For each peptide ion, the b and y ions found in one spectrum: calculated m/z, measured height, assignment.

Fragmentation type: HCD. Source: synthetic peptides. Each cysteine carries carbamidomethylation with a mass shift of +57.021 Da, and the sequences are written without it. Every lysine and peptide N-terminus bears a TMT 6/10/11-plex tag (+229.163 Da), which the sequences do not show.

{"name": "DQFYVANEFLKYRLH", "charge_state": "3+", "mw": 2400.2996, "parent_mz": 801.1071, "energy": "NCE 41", "mz_array": [156.077,269.161,345.197,425.262,473.256,529.837,588.325,603.371,620.324,760.433,783.387,882.456,891.499,945.583,953.493,1058.667,1067.536,1123.622,1196.578,1205.736,1334.778,1448.821,1519.858], "intensity_array": [80,15,70,6,75,3,11,6,100,4,80,42,3,8,16,6,11,6,9,6,4,4,9], "ion": ["y1","y2","b1","y3","b2","y6^2","y4","y7^2","b3","y10^2","b4","b5","y12^2","y5","b6","y6","b7","b14^2","b8","y7","y8","y9","y10"]}

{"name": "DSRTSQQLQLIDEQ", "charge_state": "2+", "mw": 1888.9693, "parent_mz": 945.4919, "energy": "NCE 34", "mz_array": [147.076,276.119,345.197,391.146,432.229,504.230,516.767,573.309,588.330,617.314,637.339,693.881,750.423,776.410,807.936,858.457,872.457,904.469,1032.527,1145.611,1273.670,1386.754,1458.755,1545.787,1614.865], "intensity_array": [15,2,14,3,2,1,18,22,2,1,100,46,14,1,48,3,9,4,5,6,7,3,1,3,1], "ion": ["y1","y2","b1","y3","b2","y4","b7^2","b8^2","b3","y5","b9^2","b10^2","b11^2","b5","b12^2","y7","b13^2","b6","b7","b8","b9","b10","y12","y13","b12"]}

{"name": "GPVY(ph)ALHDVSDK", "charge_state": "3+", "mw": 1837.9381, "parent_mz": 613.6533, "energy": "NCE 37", "mz_array": [287.192,376.276,465.248,483.313,491.303,521.790,524.265,557.309,578.335,581.778,631.313,674.829,677.403,678.824,726.343,732.342,776.884,792.430,797.380,910.464,929.489,1042.573,1113.610,1162.550], "intensity_array": [11,58,47,25,19,3,27,2,83,100,9,2,60,2,32,5,2,83,63,69,16,3,2,2], "ion": ["b1","y1","y6^2","b3","y2","y7^2","b7^2","y8^2","y3","b8^2","b9^2","b10^2","y4","y9^2","b4","b11^2","y11^2","y5","b5","b6","y6","y7","y8","b8"]}

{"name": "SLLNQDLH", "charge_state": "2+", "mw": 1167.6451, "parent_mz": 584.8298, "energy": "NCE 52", "mz_array": [156.077,269.161,317.202,430.286,543.370,657.413,785.472,900.499], "intensity_array": [100,5,58,59,20,9,1,2], "ion": ["y1","y2","b1","b2","b3","b4","b5","b6"]}

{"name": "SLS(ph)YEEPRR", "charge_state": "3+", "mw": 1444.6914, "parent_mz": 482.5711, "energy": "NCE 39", "mz_array": [166.114,175.119,214.640,279.161,317.202,343.683,425.214,428.273,430.286,557.315,686.358], "intensity_array": [1,38,100,18,15,2,5,12,13,2,1], "ion": ["y2^2","y1","y3^2","y4^2","b1","y5^2","y6^2","y3","b2","y4","y5"]}

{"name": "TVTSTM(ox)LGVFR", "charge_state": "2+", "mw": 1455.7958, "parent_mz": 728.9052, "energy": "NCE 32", "mz_array": [175.119,322.187,331.218,430.286,478.277,531.334,591.361,618.366,719.414,866.449,926.476,979.533,1027.524,1036.555,1126.593,1135.623], "intensity_array": [100,10,90,60,20,40,20,20,60,30,10,10,30,20,30,30], "ion": ["y1","y2","b1","b2","y4","b3","y5","b4","b5","b6","y8","b7","y9","b8","y10","b9"]}

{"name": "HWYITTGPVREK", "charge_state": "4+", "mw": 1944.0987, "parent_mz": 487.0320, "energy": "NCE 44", "mz_array": [184.118,277.158,331.213,358.690,367.229,376.276,429.274,457.785,505.318,508.309,553.308,558.832,615.374,696.906,716.372,914.562,1015.610,1116.657], "intensity_array": [3,14,1,3,100,10,4,11,13,14,32,23,10,3,12,2,1,2], "ion": ["b1^2","b2^2","y3^2","b3^2","b1","y1","y5^2","y6^2","y2","y7^2","b2","y8^2","y9^2","y10^2","b3","y6","y7","y8"]}

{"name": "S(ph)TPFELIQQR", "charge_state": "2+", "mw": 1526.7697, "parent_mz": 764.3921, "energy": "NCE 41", "mz_array": [175.119,303.178,397.169,431.236,498.216,544.320,657.404,742.337,786.447,871.380,933.515,984.464,1030.568,1097.548,1131.616], "intensity_array": [100,22,34,17,7,13,44,8,17,14,11,4,42,3,10], "ion": ["y1","y2","b1","y3","b2","y4","y5","b4","y6","b5","y7","b6","y8","b7","y9"]}

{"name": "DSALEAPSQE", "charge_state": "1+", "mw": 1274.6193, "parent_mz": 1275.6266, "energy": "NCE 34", "mz_array": [276.119,345.197,363.151,432.229,460.204,503.266,531.241,616.350,745.393,816.430,913.483,1000.515,1128.573], "intensity_array": [3,15,3,17,12,46,4,45,100,49,2,2,2], "ion": ["y2","b1","y3","b2","y4","b3","y5","b4","b5","b6","b7","b8","b9"]}